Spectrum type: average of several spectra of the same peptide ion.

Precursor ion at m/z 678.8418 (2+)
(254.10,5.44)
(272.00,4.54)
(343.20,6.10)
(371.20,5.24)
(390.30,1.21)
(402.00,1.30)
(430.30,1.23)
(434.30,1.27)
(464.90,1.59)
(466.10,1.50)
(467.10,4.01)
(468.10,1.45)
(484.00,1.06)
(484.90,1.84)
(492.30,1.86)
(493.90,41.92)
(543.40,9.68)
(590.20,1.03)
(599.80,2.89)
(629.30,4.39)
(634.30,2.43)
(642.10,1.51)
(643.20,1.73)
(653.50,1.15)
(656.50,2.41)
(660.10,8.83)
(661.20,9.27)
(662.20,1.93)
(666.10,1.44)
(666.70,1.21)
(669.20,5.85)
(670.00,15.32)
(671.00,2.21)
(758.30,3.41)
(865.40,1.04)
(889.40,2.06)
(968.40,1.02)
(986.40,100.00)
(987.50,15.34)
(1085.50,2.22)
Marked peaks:
629.30	y(5)
758.30	y(6) +E
889.40	y(7) +M
986.40	y(8) +P
493.90	y(8)^2+
1085.50	y(9) +V
543.40	y(9)^2+
599.80	y(10)^2+ +L
272.00	b(3) +ASL
865.40	b(8)
634.30	y(11)-H2O^2+
254.10	b(3)-H2O
343.20	a(4)
670.00	prec-H2O^2+
987.50	y(8) M+1
Match: ASLVPMEHCITR
Estimated confidence: 99%
Chemical formula: C57H97N17O17S2; Calculated monoisotopic mass: 1355.6690 Da; Explained intensity: 77%; Protein: SPARC-like protein 1 (Sparcl1, P24054); Residues: 588-599; Stretches of unproven order: A1-S2, C9-R12

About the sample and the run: Taxon: Rattus norvegicus. Fragmentation was carried out by CID. The fragment scans are low resolution (about ±0.5 m/z).